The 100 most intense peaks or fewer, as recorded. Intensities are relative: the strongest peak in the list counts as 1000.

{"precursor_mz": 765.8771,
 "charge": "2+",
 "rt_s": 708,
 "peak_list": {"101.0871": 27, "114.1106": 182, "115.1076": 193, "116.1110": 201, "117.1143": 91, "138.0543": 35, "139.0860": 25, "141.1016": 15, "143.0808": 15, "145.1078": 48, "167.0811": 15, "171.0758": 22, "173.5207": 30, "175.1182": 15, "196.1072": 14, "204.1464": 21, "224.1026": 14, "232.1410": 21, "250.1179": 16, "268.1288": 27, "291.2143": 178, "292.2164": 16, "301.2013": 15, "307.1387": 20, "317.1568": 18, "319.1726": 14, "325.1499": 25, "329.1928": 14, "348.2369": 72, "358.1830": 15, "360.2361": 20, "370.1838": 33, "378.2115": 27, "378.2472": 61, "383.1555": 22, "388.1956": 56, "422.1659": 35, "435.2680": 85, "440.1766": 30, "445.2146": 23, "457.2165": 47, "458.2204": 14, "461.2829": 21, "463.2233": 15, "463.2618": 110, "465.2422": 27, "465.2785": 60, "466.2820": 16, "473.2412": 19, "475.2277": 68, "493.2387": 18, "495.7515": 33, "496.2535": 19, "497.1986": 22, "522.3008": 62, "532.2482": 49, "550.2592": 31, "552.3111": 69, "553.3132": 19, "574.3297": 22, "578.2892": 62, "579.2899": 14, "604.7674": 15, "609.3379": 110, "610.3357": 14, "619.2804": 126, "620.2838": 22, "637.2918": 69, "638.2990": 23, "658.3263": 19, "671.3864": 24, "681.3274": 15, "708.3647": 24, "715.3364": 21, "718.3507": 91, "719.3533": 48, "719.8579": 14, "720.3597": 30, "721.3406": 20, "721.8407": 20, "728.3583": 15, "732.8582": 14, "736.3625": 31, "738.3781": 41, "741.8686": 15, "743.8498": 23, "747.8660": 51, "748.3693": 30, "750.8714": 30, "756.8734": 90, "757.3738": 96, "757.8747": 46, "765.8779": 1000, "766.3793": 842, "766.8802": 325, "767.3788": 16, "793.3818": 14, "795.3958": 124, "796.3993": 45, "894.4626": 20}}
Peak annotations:
291.2143,y1
378.2472,y2
465.2785,y3
552.3111,y4
738.3781,y5
795.3958,y6
894.4626,y7
232.1410,b1
319.1726,b2
493.2387,b4
550.2592,b5
637.2918,b6
736.3625,b7
793.3818,b8
360.2361,y2-H2O
388.1956,b3-H2O
475.2277,b4-H2O
532.2482,b5-H2O
619.2804,b6-H2O
718.3507,b7-H2O
204.1464,a1
378.2115,a3
465.2422,a4
708.3647,a7
756.8734,precursor-H2O 2+
765.8779,precursor 2+
145.1078,whole tag
114.1106,reporter
115.1076,reporter
116.1110,reporter
117.1143,reporter
292.2164,y1 isotope
466.2820,y3 isotope
553.3132,y4 isotope
620.2838,b6-H2O isotope
638.2990,b6 isotope
719.3533,b7-H2O isotope
720.3597,b7-H2O 2nd isotope
757.3738,precursor-H2O 2+ isotope
757.8747,precursor-H2O 2+ 2nd isotope
766.3793,precursor 2+ isotope
766.8802,precursor 2+ 2nd isotope
767.3788,precursor 2+ 3rd isotope
796.3993,y6 isotope
Top candidate: [iTRAQ4plex]-SSSSGSVGE[Carbamidomethyl]SSSK[iTRAQ4plex]
Probability: 75%
Close rivals: another sequence or form, 25%
Precursor neutral mass: 1529.740 Da

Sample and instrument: Material from Homo sapiens was analysed. The sample was digested using trypsin. Peptides were fragmented with HCD and the spectra were recorded on LTQ Orbitrap.